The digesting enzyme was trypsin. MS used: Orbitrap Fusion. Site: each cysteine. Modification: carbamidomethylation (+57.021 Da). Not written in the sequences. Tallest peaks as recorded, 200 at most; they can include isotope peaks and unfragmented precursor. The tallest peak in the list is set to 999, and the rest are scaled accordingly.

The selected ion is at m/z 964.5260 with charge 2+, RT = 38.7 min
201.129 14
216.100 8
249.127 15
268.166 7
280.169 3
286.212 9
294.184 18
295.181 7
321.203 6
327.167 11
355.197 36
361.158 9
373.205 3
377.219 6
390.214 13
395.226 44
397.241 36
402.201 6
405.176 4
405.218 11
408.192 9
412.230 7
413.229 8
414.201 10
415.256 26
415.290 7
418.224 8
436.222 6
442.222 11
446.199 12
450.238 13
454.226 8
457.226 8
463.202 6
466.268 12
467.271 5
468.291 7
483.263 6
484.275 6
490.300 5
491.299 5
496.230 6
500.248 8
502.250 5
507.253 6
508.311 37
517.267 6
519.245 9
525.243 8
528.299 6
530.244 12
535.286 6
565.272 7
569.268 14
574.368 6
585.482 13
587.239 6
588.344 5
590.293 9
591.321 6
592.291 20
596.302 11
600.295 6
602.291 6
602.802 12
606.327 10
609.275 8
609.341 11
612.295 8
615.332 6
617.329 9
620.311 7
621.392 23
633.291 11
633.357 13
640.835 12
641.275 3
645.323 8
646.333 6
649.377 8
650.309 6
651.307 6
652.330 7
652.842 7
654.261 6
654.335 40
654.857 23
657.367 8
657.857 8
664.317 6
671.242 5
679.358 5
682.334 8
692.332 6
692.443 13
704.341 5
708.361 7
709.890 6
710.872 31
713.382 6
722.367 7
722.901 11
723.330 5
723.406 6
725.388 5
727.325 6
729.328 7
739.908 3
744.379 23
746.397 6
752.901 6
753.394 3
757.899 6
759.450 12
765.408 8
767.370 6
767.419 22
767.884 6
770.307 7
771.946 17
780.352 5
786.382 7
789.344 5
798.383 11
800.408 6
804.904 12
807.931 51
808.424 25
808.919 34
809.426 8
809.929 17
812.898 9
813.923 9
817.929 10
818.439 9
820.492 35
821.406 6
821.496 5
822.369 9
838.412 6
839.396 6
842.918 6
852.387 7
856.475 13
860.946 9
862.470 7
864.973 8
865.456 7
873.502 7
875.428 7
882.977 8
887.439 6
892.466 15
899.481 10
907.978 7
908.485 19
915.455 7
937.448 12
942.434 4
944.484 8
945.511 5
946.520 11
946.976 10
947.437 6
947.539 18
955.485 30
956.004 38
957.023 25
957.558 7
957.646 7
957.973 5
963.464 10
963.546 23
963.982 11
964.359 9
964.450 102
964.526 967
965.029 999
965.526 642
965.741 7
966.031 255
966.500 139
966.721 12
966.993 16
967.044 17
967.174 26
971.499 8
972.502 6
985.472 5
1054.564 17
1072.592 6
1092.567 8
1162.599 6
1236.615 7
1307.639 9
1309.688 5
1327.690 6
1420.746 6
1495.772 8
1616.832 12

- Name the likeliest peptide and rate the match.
  ISITAEQIDHQAILTFK (high)

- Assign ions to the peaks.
  286.212 → a3
294.184 → y2
373.205 → internal SITA
377.219 → y3-H2O
395.226 → y3
397.241 → b4-H2O
415.256 → b4
490.300 → y4-H2O
508.311 → y4
615.332 → b6
621.392 → y5
645.323 → b12-H2O²⁺
654.335 → b12²⁺
657.367 → y11²⁺
692.443 → y6
710.872 → b13²⁺
713.382 → y12-NH3²⁺
725.388 → b7-H2O
767.419 → b14²⁺
807.931 → y14²⁺
808.919 → b15-H2O²⁺
809.426 → b15-H2O²⁺ M+1
817.929 → b15²⁺
820.492 → y7
821.496 → y7 M+1
856.475 → b8
882.977 → b16-NH3²⁺
899.481 → y16-NH3²⁺
907.978 → y16²⁺
956.004 → parent-NH3²⁺
957.558 → y8
964.526 → parent²⁺
965.029 → parent²⁺ M+1
965.526 → parent²⁺ M+2
966.031 → parent²⁺ M+3
971.499 → b9
972.502 → b9 M+1
1054.564 → y9-H2O
1072.592 → y9
1236.615 → b11
1307.639 → b12
1420.746 → b13
1495.772 → y13-H2O
1616.832 → b15-H2O
Likely interfering peptide: FGVSQTFAFPTVYAHQK, charge 2, m/z 964.49; its peaks: y3 412.230, y4 483.263, y5 646.333, b7 767.370, b8 838.412, b9 985.472